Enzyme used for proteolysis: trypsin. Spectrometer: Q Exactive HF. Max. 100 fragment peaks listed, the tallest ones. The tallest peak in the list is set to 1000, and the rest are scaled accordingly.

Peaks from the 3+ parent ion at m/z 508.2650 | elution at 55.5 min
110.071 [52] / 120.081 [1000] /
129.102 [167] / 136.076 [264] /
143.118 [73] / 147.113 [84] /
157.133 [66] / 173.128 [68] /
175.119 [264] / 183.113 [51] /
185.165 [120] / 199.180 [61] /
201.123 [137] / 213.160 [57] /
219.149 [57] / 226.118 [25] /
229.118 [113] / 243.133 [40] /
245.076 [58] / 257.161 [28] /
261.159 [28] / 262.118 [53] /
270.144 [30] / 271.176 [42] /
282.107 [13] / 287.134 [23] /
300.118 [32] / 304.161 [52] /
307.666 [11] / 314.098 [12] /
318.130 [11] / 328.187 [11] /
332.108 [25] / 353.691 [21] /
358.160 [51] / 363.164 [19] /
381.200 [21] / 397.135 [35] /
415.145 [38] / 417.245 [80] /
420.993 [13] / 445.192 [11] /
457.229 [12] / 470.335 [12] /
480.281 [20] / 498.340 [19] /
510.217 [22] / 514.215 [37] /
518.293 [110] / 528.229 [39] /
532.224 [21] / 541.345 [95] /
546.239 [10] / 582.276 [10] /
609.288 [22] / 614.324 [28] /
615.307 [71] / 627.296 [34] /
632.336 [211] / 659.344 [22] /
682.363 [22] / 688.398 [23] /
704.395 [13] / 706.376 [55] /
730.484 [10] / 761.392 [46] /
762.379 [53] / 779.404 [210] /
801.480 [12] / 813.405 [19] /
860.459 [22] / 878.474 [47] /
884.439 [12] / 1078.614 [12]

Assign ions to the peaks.
175.12 y1+ +R | 304.16 y2+ +E | 417.25 y3+ +L | 518.29 y4+ +T | 632.34 y5+ +N | 779.40 y6+ +F | 878.47 y7+ +V | 229.12 b2+ +LD | 358.16 b3+ +E | 445.19 b4+ +S | 546.24 b5+ +T | 287.13 y2-NH3+ | 614.32 y5-H2O+ | 615.31 y5-NH3+ | 307.67 y5-H2O++ | 761.39 y6-H2O+ | 762.38 y6-NH3+ | 381.20 y6-H2O++ | 860.46 y7-H2O+ | 528.23 b5-H2O+ | 627.30 b6-H2O+ | 201.12 a2+ | 243.13 LE internal | 245.08 DE internal | 262.12 FN internal | 300.12 EST-H2O internal | 314.10 DES-H2O internal | 318.13 EST internal | 332.11 DES internal | 363.16 FNT internal | 120.08 immonium F

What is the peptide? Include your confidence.
LDESTVVFNTLER - 99%

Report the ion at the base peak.
m/z: 120.081 | Ion: immonium F | Description: the immonium ion of phenylalanine

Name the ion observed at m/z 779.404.
m/z 779.404 is labelled y6+, which refers to the last 6 residues (FNTLER), charge 1+.